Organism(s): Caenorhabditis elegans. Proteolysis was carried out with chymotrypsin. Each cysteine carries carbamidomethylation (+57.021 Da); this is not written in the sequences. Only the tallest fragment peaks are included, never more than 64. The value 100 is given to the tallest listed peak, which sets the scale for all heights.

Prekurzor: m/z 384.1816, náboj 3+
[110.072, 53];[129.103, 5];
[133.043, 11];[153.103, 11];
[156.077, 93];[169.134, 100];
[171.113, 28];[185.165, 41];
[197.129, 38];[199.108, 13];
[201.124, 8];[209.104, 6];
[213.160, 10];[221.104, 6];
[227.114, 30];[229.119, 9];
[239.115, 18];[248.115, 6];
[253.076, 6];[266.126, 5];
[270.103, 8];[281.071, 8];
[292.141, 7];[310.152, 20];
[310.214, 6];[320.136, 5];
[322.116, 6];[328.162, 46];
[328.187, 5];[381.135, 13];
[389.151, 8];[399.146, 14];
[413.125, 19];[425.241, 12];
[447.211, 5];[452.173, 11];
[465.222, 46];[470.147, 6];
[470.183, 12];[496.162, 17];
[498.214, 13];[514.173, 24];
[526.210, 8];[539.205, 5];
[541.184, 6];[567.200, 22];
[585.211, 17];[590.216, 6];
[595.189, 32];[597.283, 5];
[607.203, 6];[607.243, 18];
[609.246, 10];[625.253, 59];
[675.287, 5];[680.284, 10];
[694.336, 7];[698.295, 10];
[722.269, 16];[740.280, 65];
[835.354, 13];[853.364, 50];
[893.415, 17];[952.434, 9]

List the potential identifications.
TPVLDCHTAH, firm

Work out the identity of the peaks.
internal PV-CO 169.134; y1+ 156.077; y6+ 740.280; y5+ 625.253; H immonium 110.072; y7+ 853.364; y4+ 465.222; y3+ 328.162; internal VL-CO 185.165; internal PV 197.129; y2+ 227.114; a2+ 171.113; internal DCHT 514.173; y3-H2O+ 310.152; internal DCH 413.125; internal HT 239.115; y5-H2O+ 607.243; y6-H2O+ 722.269; internal CHT 399.146; y7-H2O+ 835.354; b2+ 199.108; internal CHT-H2O 381.135; internal CHTA 470.183; internal PVLD 425.241; C(cam) immonium 133.043; internal VL 213.160; internal LD 229.119; y8+ 952.434; internal LDCH 526.210; internal LD-CO 201.124; internal LDC 389.151; y2-H2O+ 209.104; internal HT-H2O 221.104; internal PVL 310.214; internal VLD 328.187; y4-H2O+ 447.211

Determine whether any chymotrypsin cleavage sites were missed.
Yes, 1; the enzyme did not cut after L4.

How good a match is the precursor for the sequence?
Theory gives m/z 384.1818; the error is then -0.6 ppm.

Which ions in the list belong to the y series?
y1, y2, y3, y4, y5, y6, y7 and y8.

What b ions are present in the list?
b2.